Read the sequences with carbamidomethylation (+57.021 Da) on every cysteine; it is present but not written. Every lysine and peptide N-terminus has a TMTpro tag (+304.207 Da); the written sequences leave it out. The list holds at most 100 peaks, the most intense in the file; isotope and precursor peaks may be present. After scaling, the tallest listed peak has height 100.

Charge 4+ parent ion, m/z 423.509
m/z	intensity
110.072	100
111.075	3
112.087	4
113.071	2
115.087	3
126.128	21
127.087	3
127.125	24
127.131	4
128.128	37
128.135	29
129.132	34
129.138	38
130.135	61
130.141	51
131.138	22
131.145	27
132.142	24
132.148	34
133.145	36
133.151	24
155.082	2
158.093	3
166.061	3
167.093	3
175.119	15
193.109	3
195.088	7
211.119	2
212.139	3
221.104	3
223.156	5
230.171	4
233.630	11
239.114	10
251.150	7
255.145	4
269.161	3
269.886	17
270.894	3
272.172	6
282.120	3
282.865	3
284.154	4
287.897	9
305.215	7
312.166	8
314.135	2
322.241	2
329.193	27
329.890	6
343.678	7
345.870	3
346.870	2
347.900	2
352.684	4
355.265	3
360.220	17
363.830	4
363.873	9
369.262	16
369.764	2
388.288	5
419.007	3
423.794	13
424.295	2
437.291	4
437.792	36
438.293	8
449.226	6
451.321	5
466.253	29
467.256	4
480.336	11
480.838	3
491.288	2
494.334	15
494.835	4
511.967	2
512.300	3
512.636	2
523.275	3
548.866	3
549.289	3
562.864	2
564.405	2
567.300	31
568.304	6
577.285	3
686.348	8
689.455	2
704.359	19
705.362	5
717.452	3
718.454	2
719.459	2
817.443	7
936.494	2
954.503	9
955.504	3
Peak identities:
imm H 110.072
reporter ion 130.135
reporter ion 130.141
reporter ion 129.138
reporter ion 128.128
reporter ion 133.145
b2(2+) 437.792
reporter ion 129.132
reporter ion 132.148
y5 567.300
y4 466.253
reporter ion 128.135
y3 329.193
reporter ion 131.145
reporter ion 132.142
reporter ion 127.125
reporter ion 133.151
reporter ion 131.138
reporter ion 126.128
y6 704.359
b1(2+) 369.262
b3(2+) 494.334
y1 175.119
y4(2+) 233.630
internal-HT 239.114
y8 954.503
b2(2+)+i 438.293
y6-18 686.348
y3-17 312.166
cleaved tag 305.215
y7 817.443
internal-HL 251.150
internal-HG 195.088
y6-18(2+) 343.678
y5+i 568.304
y2 272.172
b3(3+) 329.890
y4-17 449.226
internal-HL-28 223.156
y6+i 705.362
y4+i 467.256
y5(2+) 284.154
y2-17 255.145
b3(2+)+i 494.835
imm R-17 112.087
reporter ion 127.131
y6(2+) 352.684
prec-18(4+) 419.007
internal-HG-28 167.093
imm H+i 111.075
y8+i 955.504
internal-HT-18 221.104
y5-18 549.289
y1-17 158.093
internal-GP-28 127.087
internal-GP 155.082
b1(2+)+i 369.764
b4(2+) 562.864
y8-18 936.494
internal-HT-28 211.119
Potential peptides:
  KHLHTHGPR, very high
Modifications: only the fixed ones
Molecular formula: C63[13C]14H125N21[15N]4O17
Calculated monoisotopic mass: 1690.0036 Da
Explained intensity: 84%
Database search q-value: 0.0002
Neutral mass: 1690.007 Da

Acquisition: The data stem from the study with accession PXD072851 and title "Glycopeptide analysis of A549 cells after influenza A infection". Digested with trypsin. Fragmentation method: HCD.